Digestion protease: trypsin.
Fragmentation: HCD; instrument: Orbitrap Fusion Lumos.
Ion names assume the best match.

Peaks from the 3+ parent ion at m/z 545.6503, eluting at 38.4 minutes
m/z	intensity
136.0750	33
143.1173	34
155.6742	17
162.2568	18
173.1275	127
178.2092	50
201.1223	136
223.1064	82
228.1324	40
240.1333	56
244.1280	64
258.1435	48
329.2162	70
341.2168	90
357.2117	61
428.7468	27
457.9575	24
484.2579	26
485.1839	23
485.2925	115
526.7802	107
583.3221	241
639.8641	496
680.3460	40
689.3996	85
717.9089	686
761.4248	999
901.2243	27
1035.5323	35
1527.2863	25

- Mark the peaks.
  - a2, 173.13
- b2, 201.12
- int(IN), 228.13
- b3-H2O, 240.13
- int(SGV), 244.13
- b3, 258.14
- a4, 329.22
- int(LIN), 341.22
- b4, 357.21
- y4, 485.29
- y9++, 526.78
- y10++, 583.32
- y11++, 639.86
- y6-NH3, 680.35
- y12++, 689.40
- y13++, 717.91
- y14++, 761.42
- y9-NH3, 1035.53

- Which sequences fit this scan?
  ISGVLINLQPDRGPR [99%]